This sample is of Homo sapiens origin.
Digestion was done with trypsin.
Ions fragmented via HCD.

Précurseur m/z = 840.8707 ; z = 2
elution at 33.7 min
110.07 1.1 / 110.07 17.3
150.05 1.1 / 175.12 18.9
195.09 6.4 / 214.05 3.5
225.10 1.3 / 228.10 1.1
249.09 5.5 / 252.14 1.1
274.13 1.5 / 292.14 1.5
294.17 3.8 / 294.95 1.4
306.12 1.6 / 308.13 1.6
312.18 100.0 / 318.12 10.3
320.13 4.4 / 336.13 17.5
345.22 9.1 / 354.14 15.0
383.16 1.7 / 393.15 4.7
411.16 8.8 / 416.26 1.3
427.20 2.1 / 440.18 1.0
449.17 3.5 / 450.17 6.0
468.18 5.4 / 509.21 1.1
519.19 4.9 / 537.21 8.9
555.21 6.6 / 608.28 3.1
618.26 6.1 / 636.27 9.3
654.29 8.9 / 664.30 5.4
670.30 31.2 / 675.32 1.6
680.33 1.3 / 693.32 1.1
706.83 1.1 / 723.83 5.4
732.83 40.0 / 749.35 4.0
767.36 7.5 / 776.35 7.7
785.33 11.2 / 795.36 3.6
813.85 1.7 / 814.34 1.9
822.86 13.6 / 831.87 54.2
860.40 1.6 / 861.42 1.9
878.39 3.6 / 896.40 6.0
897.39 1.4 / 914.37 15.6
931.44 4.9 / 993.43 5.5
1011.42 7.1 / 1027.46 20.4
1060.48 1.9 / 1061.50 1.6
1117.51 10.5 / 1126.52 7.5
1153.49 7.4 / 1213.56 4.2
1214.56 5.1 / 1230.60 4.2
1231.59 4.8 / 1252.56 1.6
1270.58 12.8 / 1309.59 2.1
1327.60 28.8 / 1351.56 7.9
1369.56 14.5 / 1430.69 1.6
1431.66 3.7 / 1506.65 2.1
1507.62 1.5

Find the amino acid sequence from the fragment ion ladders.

The precursor ion (m/z 840.8707, charge 2+) has a neutral mass of 1679.727 Da.

y ions in order from the C-terminus, measured from water plus a proton (19.018):
y1 175.12: +156.10 = R
y2 312.18: +137.06 = H
y3 427.20: +115.02 = D
y5 670.30: +243.10 = a gap that fits D + Q, or E + N, or G + W (order open)
y6 785.33: +115.03 = D
y7 914.37: +129.04 = maybe E
y8 1027.46: +113.09 = L/I
y9 1126.52: +99.06 = V
y10 1213.56: +87.04 = S
y11 1270.58: +57.02 = G
y12 1327.60: +57.02 = G
Interval from the last y ion to the full peptide (MH+): 353.13 = an unresolved gap

For the b series, read from the N-terminus and start from a proton (1.007):
b? 354.14: +353.13 = an unresolved gap
b? 411.16: +57.02 = G
b? 468.18: +57.02 = G
b? 555.21: +87.03 = S
b? 654.29: +99.08 = V
b? 767.36: +113.07 = L/I
b? 896.40: +129.04 = maybe E
b? 1011.42: +115.02 = D
b? 1369.56: +358.14 = an unresolved gap
Remainder from the last b ion to MH+ minus water: 293.16 = a gap that fits H + R (order open)

These singly charged ions give only part of the sequence: [353.13]GGSVL[129.04]D[243.10]DHR. I and L are not distinguished.

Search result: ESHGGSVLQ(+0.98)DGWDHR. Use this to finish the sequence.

Gap 353.13 -> ESH (353.134)
Gap 129.04 -> Q(+0.98) (129.043)
Gap 243.10 -> GW (243.101)
The peptide's calculated mass is 1679.729 Da.

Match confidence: 99%
Interpreted peaks:
  110.07 H immonium
  175.12 y(1)
  195.09 int. HG
  225.10 int. SH
  294.17 y(2)-H2O
  312.18 y(2)
  336.13 b(3)-H2O
  354.14 b(3)
  383.16 a(4)
  393.15 b(4)-H2O
  411.16 b(4)
  427.20 y(3)
  440.18 a(5)
  449.17 y(7)-NH3^2
  450.17 b(5)-H2O
  468.18 b(5)
  537.21 b(6)-H2O
  555.21 b(6)
  636.27 b(7)-H2O
  654.29 b(7)
  664.30 y(12)^2
  670.30 y(5)
  723.83 y(13)-H2O^2
  732.83 y(13)^2
  749.35 b(8)-H2O
  767.36 b(8)
  776.35 y(14)^2
  785.33 y(6)
  831.87 prec-H2O^2
  878.39 b(9)-H2O
  896.40 b(9)
  914.37 y(7)
  993.43 b(10)-H2O
  1011.42 b(10)
  1027.46 y(8)
  1126.52 y(9)
  1213.56 y(10)
  1214.56 y(10) iso1
  1252.56 y(11)-H2O
  1270.58 y(11)
  1309.59 y(12)-H2O
  1327.60 y(12)
  1351.56 b(13)-H2O
  1369.56 b(13)